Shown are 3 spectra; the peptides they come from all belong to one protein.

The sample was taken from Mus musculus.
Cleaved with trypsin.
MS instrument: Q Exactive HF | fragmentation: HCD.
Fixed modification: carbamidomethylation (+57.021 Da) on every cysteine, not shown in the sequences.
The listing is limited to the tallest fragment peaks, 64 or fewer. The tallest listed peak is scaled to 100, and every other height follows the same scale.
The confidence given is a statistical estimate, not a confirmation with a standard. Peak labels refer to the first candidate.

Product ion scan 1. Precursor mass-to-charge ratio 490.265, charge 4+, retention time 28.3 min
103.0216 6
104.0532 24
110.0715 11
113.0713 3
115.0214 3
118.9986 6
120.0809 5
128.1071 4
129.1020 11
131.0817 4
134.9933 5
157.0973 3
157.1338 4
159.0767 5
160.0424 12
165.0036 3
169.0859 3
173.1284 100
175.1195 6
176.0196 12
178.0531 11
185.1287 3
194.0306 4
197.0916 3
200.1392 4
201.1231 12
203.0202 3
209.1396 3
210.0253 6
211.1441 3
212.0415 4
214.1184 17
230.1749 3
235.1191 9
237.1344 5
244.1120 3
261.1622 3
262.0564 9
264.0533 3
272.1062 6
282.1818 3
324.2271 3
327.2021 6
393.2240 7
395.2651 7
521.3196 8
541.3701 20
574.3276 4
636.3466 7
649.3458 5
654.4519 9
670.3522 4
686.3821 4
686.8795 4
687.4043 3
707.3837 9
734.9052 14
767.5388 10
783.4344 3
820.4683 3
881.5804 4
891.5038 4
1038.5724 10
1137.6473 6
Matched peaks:
y_1: 175.1195
y_3: 393.2240
y_4: 521.3196
y_4++: 261.1622
y_5: 636.3466
y_6: 707.3837
y_7: 820.4683
y_8: 891.5038
y_9: 1038.5724
y_10: 1137.6473
y_12++: 686.3821
y_13++: 734.9052
b_2: 201.1231
a_2: 173.1284
int GT-CO: 131.0817
int AI-CO: 157.1338
int GT: 159.0767
int AI: 185.1287
int KA: 200.1392
int HV-CO: 209.1396
int PH: 235.1191
int HV: 237.1344
int PPHVFA: 649.3458
imm M: 104.0532
imm H: 110.0715
imm F: 120.0809
y_12++ 13C: 686.8795
Best hit: SLGTMPPHVFAIADKAFR
Confidence in the match: 0.99
Lower-ranked matches: nothing close

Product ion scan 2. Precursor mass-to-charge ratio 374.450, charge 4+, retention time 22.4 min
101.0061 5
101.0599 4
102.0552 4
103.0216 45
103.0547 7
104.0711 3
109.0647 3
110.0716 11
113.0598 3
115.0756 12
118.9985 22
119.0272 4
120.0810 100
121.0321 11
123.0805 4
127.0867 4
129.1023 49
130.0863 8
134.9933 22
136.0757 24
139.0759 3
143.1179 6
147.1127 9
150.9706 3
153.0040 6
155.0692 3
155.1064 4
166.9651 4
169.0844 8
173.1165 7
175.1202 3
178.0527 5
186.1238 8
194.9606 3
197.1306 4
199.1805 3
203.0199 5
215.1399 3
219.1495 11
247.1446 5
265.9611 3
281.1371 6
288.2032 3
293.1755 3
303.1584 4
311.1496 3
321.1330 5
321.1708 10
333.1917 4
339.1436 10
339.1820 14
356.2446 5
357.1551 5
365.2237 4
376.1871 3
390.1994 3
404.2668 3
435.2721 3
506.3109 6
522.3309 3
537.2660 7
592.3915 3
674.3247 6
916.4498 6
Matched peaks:
y_1: 147.1127
y_3: 390.1994
y_4: 537.2660
y_5: 674.3247
y_7: 916.4498
y_8+++: 339.1820
b_3: 333.1917
y_1-H2O: 129.1023
y_1-NH3: 130.0863
int FVE: 376.1871
imm E: 102.0552
imm H: 110.0716
imm F: 120.0810
Best hit: FGKFVEIHFNEK
Confidence in the match: 0.99
Lower-ranked matches: nothing close

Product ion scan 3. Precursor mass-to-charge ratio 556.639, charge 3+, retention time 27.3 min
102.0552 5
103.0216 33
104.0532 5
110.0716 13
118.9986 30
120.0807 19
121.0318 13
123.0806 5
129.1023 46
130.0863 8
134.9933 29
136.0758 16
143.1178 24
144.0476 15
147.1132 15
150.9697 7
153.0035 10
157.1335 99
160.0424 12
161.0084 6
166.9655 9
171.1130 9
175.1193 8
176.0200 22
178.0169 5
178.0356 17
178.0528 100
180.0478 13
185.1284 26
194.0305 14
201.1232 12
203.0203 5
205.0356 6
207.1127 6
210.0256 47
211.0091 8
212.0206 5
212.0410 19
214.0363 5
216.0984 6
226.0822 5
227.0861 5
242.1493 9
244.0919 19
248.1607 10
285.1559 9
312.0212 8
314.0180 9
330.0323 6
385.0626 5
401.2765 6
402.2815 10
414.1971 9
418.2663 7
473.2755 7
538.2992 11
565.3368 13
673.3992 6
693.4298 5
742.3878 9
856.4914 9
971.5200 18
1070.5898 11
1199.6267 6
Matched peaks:
y_1: 147.1132
y_2: 248.1607
y_4: 418.2663
y_5: 565.3368
y_6: 693.4298
y_7: 856.4914
y_8: 971.5200
y_9: 1070.5898
y_10: 1199.6267
y_13++: 742.3878
b_2: 185.1284
b_3: 242.1493
y_1-H2O: 129.1023
y_1-NH3: 130.0863
y_4-NH3++: 201.1232
a_2: 157.1335
int GLN: 285.1559
int GLNE: 414.1971
imm E: 102.0552
imm F: 120.0807
imm Y: 136.0758
Best hit: ALGLNEVDYKFGLTK
Confidence in the match: 0.99
Lower-ranked matches: nothing close

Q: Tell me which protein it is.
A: Unconventional myosin-VI (Myo6, Q64331).

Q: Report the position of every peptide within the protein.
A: SLGTMPPHVFAIADKAFR (119-136), FGKFVEIHFNEK (206-217), ALGLNEVDYKFGLTK (741-755).

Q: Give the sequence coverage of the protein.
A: Coverage 4% (45/1262 residues).